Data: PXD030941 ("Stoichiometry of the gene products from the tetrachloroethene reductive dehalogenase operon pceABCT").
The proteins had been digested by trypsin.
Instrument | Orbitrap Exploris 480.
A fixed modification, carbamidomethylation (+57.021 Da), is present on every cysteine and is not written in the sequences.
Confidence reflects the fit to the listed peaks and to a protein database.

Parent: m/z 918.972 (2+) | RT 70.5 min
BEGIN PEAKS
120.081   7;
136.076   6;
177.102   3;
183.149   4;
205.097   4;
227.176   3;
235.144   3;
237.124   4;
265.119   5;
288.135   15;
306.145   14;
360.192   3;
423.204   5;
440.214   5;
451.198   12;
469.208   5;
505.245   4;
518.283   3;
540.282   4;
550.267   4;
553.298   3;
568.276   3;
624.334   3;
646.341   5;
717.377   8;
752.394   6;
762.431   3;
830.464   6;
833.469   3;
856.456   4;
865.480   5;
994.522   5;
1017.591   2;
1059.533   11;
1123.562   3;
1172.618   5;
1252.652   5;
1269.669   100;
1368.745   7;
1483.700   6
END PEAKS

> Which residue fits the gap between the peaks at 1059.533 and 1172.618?
Peak-to-peak difference 113.085; matches leucine or isoleucine (L/I), residue mass 113.084.

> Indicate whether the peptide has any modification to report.
Modifications to report: none.

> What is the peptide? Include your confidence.
GFTYVPINDLAQLEEK
Confidence: confident

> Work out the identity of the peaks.
518.283 is y4 | 646.341 is y5 +Q | 717.377 is y6 +A | 830.464 is y7 +L | 1059.533 is y9 +ND | 1172.618 is y10 +I | 1269.669 is y11 +P | 1368.745 is y12 +V | 205.097 is b2 +GF | 306.145 is b3 +T | 469.208 is b4 +Y | 568.276 is b5 +V | 1252.652 is y11-NH3 | 288.135 is b3-H2O | 451.198 is b4-H2O | 550.267 is b5-H2O | 177.102 is a2 | 540.282 is a5 | 237.124 is internal TY-CO | 265.119 is internal TY | 360.192 is internal YVP | 440.214 is internal PIND | 553.298 is internal PINDL | 624.334 is internal PINDLA | 120.081 is immonium F | 136.076 is immonium Y

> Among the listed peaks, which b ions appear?
b2, b3, b4 and b5.

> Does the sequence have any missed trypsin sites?
Zero.

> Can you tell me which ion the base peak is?
What appears at m/z 1269.669 is y11, namely the last 11 residues (PINDLAQLEEK), charge 1+.

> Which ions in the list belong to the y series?
y4, y5, y6, y7, y9, y10, y11 and y12.